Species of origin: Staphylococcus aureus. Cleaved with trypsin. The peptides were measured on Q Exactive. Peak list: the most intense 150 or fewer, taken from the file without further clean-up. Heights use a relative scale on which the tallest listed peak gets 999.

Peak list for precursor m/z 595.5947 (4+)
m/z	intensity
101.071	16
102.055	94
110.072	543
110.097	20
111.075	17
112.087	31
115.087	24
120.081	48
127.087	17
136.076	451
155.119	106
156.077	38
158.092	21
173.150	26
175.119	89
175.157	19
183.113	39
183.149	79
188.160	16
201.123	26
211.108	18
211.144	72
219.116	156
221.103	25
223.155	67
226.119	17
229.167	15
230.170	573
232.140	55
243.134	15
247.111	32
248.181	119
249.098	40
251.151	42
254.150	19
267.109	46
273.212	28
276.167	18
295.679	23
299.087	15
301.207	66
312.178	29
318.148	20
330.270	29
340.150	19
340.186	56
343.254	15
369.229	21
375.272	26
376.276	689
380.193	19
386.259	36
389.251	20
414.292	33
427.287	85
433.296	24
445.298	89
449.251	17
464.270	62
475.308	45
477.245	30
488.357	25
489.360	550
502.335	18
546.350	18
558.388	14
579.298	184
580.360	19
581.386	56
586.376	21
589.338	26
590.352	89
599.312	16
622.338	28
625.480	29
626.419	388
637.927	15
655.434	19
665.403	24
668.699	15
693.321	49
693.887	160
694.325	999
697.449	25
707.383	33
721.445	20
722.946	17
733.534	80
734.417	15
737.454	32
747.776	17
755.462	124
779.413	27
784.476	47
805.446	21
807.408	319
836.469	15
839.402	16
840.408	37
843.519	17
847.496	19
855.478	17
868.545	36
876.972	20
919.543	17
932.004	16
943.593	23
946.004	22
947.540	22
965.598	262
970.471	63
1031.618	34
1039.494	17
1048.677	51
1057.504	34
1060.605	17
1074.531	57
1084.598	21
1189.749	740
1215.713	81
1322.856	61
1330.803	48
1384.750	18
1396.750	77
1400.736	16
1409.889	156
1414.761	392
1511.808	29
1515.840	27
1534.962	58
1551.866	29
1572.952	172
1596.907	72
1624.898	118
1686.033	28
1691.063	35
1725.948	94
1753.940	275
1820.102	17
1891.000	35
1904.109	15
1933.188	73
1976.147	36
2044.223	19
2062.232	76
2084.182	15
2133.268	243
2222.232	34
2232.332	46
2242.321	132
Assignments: [(376.276, "y(1)+ +K(+229.16)"), (733.534, "y(2)+ +K(+229.16)"), (475.308, "y(4)++ +TD"), (1048.677, "y(5)+ +V"), (581.386, "y(6)++ +L"), (637.927, "y(7)++ +I"), (1534.962, "y(9)+ +PY"), (1691.063, "y(10)+ +R"), (1820.102, "y(11)+ +E"), (1933.188, "y(12)+ +L"), (2062.232, "y(13)+ +E"), (1031.618, "y(13)++"), (2133.268, "y(14)+ +A"), (2232.332, "y(15)+ +V"), (247.111, "b(2)+ +M(+15.99)V"), (318.148, "b(3)+ +A"), (668.699, "b(15)+++"), (2044.223, "y(13)-H2O+"), (183.113, "b(2)-CH4SO+"), (254.150, "b(3)-CH4SO+"), (707.383, "b(12)-NH3++"), (219.116, "a(2)+"), (102.055, "immonium E"), (112.087, "immonium R-NH3"), (136.076, "immonium Y"), (230.170, "intact tag")]
Proposed sequence: M(+15.99)VAELERPYILVTDK(+229.16)K(+229.16)
Probability: 90%
Elemental formula: C102[13C]8H185N23[15N]2O30S; Theoretical neutral mass: 2378.3649 Da; Mass error: -6.4 ppm; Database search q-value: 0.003; Precursor neutral mass: 2378.350 Da; Order not fixed by the main ion series: P8-Y9, T13-D14